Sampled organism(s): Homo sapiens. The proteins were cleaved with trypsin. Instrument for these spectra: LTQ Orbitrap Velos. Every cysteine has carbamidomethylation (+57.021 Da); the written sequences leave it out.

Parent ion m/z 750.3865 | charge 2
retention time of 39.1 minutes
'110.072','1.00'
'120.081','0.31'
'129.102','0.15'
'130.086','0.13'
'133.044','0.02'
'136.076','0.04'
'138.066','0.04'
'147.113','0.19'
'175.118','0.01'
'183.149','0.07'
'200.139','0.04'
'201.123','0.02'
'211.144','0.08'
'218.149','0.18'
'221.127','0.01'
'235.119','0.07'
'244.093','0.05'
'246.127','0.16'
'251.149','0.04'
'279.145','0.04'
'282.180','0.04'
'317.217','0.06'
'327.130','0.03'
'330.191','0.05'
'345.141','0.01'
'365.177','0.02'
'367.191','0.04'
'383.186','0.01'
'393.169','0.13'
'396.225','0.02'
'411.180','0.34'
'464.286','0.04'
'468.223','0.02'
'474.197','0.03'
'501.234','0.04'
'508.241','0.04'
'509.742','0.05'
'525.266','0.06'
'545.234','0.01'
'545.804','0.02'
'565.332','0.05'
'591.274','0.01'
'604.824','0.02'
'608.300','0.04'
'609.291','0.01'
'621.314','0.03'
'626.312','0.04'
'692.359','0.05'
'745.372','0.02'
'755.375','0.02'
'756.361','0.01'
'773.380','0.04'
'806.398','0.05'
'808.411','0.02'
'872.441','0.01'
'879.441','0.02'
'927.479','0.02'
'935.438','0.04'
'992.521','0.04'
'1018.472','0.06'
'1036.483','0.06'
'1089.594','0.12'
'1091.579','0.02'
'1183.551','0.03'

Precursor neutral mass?
Applying (m/z − 1.00728) × 2 yields 1498.758 Da.

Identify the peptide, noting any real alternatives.
CLHPLANETFVAK
Confidence: very high, 99%

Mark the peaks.
110.072 (Imm-H) | 120.081 (Imm-F) | 129.102 (y1-18) | 130.086 (y1-17) | 133.044 (a1) | 147.113 (y1) | 183.149 (internal-PL-28) | 200.139 (y2-18) | 201.123 (y2-17) | 211.144 (internal-PL) | 218.149 (y2) | 235.119 (internal-HP) | 244.093 (internal-NE) | 246.127 (a2) | 251.149 (internal-LH) | 282.180 (internal-PLA) | 317.217 (y3) | 327.130 (internal-NET-18) | 345.141 (internal-NET) | 383.186 (a3) | 393.169 (b3-18) | 396.225 (internal-PLAN) | 411.180 (b3) | 464.286 (y4) | 468.223 (b8^2) | 508.241 (b4) | 509.742 (b9-18^2) | 525.266 (internal-PLANE) | 565.332 (y5) | 604.824 (y11-18^2) | 621.314 (b5) | 626.312 (internal-PLANET) | 692.359 (b6) | 806.398 (b7) | 808.411 (y7) | 879.441 (y8) | 935.438 (b8) | 1018.472 (b9-18) | 1036.483 (b9) | 1089.594 (y10) | 1183.551 (b10)

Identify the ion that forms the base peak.
m/z 110.072 = Imm-H; the immonium ion of histidine.

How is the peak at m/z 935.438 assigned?
m/z 935.438: b8, the first 8 residues (CLHPLANE), charge 1+.

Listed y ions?
y1, y2, y3, y4, y5, y7, y8 and y10.

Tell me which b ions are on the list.
b3, b4, b5, b6, b7, b8, b9 and b10.